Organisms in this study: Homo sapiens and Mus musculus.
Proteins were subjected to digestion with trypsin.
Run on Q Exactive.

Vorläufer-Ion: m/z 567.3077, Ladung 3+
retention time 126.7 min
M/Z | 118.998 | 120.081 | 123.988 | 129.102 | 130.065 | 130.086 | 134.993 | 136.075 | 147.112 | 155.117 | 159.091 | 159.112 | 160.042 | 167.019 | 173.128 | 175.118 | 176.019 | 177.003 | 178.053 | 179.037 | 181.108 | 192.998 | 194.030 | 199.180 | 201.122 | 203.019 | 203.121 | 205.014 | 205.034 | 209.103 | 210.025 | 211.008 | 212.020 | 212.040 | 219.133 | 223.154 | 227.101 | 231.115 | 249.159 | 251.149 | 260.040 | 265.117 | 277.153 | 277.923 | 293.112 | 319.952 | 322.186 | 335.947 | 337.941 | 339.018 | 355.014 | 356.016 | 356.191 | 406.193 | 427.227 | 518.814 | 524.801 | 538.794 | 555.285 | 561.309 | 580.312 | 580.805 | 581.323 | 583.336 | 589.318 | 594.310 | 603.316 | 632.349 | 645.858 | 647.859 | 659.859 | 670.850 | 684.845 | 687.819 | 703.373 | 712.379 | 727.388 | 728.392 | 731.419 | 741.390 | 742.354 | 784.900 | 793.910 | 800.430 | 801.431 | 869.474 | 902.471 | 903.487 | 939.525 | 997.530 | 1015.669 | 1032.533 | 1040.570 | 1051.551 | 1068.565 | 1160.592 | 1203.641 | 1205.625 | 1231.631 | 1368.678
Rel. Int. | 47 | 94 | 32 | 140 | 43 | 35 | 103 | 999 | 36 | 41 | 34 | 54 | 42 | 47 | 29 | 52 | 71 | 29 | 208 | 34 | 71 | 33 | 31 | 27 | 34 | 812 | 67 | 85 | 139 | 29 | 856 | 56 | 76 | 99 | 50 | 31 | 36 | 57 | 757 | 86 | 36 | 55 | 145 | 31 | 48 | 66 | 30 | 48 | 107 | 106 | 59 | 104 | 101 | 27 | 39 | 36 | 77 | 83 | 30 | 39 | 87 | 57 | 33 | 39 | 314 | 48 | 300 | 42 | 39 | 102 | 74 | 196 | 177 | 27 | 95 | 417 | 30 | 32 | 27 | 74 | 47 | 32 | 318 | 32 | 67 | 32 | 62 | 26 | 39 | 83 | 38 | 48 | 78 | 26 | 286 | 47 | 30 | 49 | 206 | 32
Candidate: LYEEEIRVLQAHIS (prob. 0.99)
Bonds covered: 10 of 13 | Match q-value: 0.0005 | Species: Homo sapiens
Assignments: Y immonium at 136.075; a2 at 249.159; y12(2+) at 712.379; y13(2+) at 793.910; b2 at 277.153; y11(2+) at 647.859; y3 at 356.191; y12-H2O(2+) at 703.373; b12(2+) at 741.390; y2 at 219.133; b8 at 1032.533; y4 at 427.227; y10(2+) at 583.336; y9(2+) at 518.814; y2-H2O at 201.122; y13-H2O(2+) at 784.900; AHI internal at 322.186; y5 at 555.285; b3 at 406.193